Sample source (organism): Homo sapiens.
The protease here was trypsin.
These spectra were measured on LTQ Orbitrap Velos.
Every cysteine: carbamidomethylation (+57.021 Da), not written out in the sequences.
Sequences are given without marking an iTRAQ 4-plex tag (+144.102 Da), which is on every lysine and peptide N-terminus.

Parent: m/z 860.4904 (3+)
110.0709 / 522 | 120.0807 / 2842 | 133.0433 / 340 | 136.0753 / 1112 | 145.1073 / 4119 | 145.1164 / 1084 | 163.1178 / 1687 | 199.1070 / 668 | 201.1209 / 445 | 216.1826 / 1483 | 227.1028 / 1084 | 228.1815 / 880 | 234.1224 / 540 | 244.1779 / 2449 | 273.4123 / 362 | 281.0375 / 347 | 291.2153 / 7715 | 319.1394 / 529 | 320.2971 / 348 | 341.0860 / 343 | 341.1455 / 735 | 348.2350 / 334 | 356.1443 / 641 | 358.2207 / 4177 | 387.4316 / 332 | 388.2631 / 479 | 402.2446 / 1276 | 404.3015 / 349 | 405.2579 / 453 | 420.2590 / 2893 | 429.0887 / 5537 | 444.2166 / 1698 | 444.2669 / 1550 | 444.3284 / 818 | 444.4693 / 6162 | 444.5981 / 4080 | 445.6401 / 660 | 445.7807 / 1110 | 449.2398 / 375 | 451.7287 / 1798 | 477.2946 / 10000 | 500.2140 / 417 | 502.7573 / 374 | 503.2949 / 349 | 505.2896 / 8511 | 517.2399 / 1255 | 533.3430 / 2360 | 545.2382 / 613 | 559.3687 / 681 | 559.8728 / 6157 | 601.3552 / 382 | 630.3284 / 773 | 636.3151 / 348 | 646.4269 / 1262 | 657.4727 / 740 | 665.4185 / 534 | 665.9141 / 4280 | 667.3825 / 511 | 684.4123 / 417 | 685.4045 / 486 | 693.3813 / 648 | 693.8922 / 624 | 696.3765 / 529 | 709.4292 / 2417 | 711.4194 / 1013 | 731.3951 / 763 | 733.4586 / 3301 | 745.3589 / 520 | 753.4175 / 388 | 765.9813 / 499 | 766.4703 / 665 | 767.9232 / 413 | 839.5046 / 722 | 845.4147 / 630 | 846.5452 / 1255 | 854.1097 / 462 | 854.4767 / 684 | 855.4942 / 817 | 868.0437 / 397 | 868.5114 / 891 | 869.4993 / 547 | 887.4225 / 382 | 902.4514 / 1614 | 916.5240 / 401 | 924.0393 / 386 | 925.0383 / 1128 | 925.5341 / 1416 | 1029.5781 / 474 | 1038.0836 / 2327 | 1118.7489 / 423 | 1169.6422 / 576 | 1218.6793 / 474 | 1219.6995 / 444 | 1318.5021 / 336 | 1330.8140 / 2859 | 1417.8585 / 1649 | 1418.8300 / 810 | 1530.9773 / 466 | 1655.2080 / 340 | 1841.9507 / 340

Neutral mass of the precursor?
2578.449 Da, from (m/z − 1.00728) × 3.

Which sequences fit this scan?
{"VNFPENGFLSPDKLSLLEK": "firm, 99%"}

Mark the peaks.
291.22 (y1) | 420.26 (y2) | 533.34 (y3) | 646.43 (y4) | 733.46 (y5) | 846.55 (y6) | 1118.75 (y7) | 559.87 (y7++) | 1330.81 (y9) | 665.91 (y9++) | 1417.86 (y10) | 709.43 (y10++) | 839.50 (y12++) | 925.04 (y14++) | 1038.08 (y16++) | 244.18 (b1) | 358.22 (b2) | 505.29 (b3) | 902.45 (b7) | 402.24 (y2-H2O) | 916.52 (y14-NH3++) | 1029.58 (y16-NH3++) | 216.18 (a1) | 477.29 (a3) | 854.48 (parent-H2O+++) | 199.11 (int PE-CO) | 227.10 (int PE) | 319.14 (int NGF) | 341.15 (int PEN) | 545.24 (int PENGF) | 685.40 (int PDKLS) | 120.08 (imm F) | 925.53 (y14++ iso1)

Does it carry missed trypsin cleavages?
Cleavage was missed after K13, for a total of 1.

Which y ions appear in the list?
y1, y2, y3, y4, y5, y6, y7, y9, y10, y12, y14 and y16.